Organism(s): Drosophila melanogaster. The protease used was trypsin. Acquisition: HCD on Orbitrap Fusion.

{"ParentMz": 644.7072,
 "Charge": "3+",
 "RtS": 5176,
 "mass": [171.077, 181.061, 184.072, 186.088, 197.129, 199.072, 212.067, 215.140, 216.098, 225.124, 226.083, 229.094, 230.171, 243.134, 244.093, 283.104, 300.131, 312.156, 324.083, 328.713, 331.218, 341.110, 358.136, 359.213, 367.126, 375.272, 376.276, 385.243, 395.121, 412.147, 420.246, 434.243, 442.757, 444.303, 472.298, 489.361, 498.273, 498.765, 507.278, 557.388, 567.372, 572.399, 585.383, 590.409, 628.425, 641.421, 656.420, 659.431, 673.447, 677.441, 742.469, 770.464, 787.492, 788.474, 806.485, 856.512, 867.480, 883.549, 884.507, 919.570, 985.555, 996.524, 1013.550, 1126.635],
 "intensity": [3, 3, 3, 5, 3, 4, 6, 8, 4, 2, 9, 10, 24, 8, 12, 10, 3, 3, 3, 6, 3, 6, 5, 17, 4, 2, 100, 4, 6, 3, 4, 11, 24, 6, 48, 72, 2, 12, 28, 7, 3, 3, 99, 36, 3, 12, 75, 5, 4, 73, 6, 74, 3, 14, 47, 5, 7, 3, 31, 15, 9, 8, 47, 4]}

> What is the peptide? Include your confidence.
* (tmt)-ELLANNELESTLK(tmt) (prob. 0.99)

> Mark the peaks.
* 186.088 = internal-AN
* 197.129 = internal-TL-H2O
* 215.140 = internal-TL
* 216.098 = internal-NE-CO
* 225.124 = internal-EL-H2O
* 226.083 = internal-NE-H2O
* 229.094 = internal-NN
* 230.171 = tag ion
* 243.134 = internal-EL
* 244.093 = internal-NE
* 300.131 = internal-ANN
* 331.218 = a(1)+
* 358.136 = internal-NNE
* 359.213 = b(1)+
* 376.276 = y(1)+
* 444.303 = a(2)+
* 472.298 = b(2)+
* 489.361 = y(2)+
* 557.388 = a(3)+
* 567.372 = b(3)-H2O+
* 572.399 = y(3)-H2O+
* 585.383 = b(3)+
* 590.409 = y(3)+
* 628.425 = a(4)+
* 656.420 = b(4)+
* 659.431 = y(4)-H2O+
* 677.441 = y(4)+
* 742.469 = a(5)+
* 770.464 = b(5)+
* 788.474 = y(5)-H2O+
* 806.485 = y(5)+
* 856.512 = a(6)+
* 867.480 = b(6)-NH3+
* 884.507 = b(6)+
* 919.570 = y(6)+
* 985.555 = a(7)+
* 996.524 = b(7)-NH3+
* 1013.550 = b(7)+
* 1126.635 = b(8)+

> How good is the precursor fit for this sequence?
The calculated m/z is 644.7066, so the error is +0.9 ppm.